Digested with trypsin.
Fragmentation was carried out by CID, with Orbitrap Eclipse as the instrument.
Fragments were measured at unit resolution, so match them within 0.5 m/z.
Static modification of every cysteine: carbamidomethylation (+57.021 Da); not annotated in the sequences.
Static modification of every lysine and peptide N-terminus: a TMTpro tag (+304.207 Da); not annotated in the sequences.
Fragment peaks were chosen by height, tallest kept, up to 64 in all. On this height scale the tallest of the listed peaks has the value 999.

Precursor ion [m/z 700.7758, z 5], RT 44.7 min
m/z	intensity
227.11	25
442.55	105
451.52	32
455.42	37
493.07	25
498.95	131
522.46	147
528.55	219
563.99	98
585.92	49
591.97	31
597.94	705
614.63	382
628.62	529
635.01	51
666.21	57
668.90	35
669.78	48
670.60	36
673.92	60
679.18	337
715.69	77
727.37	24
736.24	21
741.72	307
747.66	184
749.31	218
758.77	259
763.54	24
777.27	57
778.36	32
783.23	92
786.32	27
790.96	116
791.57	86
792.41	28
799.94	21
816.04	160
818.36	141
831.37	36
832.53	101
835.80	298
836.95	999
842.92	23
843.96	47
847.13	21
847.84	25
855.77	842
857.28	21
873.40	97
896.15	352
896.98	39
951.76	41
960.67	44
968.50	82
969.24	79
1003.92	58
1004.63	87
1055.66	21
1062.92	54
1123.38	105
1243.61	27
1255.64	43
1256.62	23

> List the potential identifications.
KSCAAEPEVEPEAHEGDGDKK (confidence 0.99)

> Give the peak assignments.
mz,ion
442.55,y2^2+
528.55,b4^2+ or y4^2+
563.99,b5^2+
585.92,y5^2+
597.94,y11^3+
614.63,y6^2+
628.62,b6^2+
679.18,y7^2+
741.72,b8^2+
747.66,y8^2+
749.31,y15^3+
758.77,b15^3+
783.23,y9^2+
790.96,b9^2+
816.04,y17^3+ or b17^3+
855.77,b10^2+
873.40,b19^3+
896.15,y11^2+
960.67,y12^2+
968.50,b12^2+
1123.38,y15^2+
1255.64,b6
1256.62,b6 isotope

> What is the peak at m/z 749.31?
m/z 749.31 is y15^3+: the last 15 residues (PEVEPEAHEGDGDKK), charge 3+.

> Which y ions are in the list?
y2, y5, y6, y7, y8, y9, y11, y12 and y15.